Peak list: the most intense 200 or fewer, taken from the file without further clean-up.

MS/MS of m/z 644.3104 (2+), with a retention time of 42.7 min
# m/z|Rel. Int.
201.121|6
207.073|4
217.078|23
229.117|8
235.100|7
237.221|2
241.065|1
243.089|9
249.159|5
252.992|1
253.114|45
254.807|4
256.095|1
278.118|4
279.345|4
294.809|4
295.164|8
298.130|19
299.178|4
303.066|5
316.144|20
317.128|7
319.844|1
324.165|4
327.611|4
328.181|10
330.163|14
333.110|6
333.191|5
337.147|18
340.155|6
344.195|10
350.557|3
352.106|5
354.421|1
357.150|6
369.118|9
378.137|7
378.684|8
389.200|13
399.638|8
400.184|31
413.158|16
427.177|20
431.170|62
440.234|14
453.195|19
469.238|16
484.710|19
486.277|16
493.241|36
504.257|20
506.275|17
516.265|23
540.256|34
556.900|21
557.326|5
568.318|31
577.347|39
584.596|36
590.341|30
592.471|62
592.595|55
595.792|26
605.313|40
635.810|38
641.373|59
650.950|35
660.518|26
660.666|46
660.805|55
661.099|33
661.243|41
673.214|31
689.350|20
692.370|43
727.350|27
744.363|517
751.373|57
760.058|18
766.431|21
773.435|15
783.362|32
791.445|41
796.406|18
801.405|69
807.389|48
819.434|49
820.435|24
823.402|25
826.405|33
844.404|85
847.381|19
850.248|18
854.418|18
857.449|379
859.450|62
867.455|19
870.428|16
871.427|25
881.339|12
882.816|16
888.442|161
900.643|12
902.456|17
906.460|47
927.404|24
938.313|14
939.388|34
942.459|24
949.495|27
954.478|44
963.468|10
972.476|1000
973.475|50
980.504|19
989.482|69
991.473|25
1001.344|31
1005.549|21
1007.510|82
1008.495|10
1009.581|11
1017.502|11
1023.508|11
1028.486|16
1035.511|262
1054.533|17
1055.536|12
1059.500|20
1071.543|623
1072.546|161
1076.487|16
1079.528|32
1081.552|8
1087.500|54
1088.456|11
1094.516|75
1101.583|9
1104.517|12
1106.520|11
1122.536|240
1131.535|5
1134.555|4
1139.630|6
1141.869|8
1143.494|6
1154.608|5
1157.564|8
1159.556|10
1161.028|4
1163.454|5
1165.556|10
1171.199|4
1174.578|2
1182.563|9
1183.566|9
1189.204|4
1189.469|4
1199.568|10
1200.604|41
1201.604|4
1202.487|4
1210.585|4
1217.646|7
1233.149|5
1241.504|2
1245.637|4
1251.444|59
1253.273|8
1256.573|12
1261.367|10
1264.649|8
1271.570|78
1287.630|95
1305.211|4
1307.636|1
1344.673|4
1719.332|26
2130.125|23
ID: SEVDLTRSFSF
Probability: 99%
Modifications: none | Monoisotopic mass: 1286.6143 Da | Precursor error: -6.2 ppm | Matched intensity: 60% | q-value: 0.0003 | Precursor neutral mass: 1286.606 Da | Order not shown by the fragments: T6-R7
Annotation: internal-EV-CO = 201.121 | b2 = 217.078 | internal-EV = 229.117 | y2-H2O = 235.100 | y2 = 253.114 | b3-H2O = 298.130 | b3 = 316.144 | internal-VDL = 328.181 | internal-DLT = 330.163 | y3 = 400.184 | b4-H2O = 413.158 | b4 = 431.170 | precursor-NH3 2+ = 635.810 | y6-NH3 = 727.350 | y6 = 744.363 | b7 = 801.405 | y7 = 857.449 | b8-H2O = 870.428 | b8-NH3 = 871.427 | b8 = 888.442 | y8-H2O = 954.478 | y8 = 972.476 | y8 13C = 973.475 | a9 = 1007.510 | b9-H2O = 1017.502 | b9 = 1035.511 | y9-NH3 = 1054.533 | y9-NH3 13C = 1055.536 | y9 = 1071.543 | y9 13C = 1072.546 | b10-H2O = 1104.517 | b10 = 1122.536 | y10-H2O = 1182.563 | y10-H2O 13C = 1183.566 | y10 = 1200.604 | y10 13C = 1201.604 | precursor = 1287.630

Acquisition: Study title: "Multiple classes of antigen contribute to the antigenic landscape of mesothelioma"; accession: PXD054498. Sample from Homo sapiens. Sample details: material: pleural effusion cells; clinical group: epithelioid malignant pleural mesothelioma; extract: HLA class I peptides (W6/32 immunoprecipitation). Peptides analyzed as is, no protease digest. The mass spectrometer used for acquisition was Bruker Daltonics timsTOF series.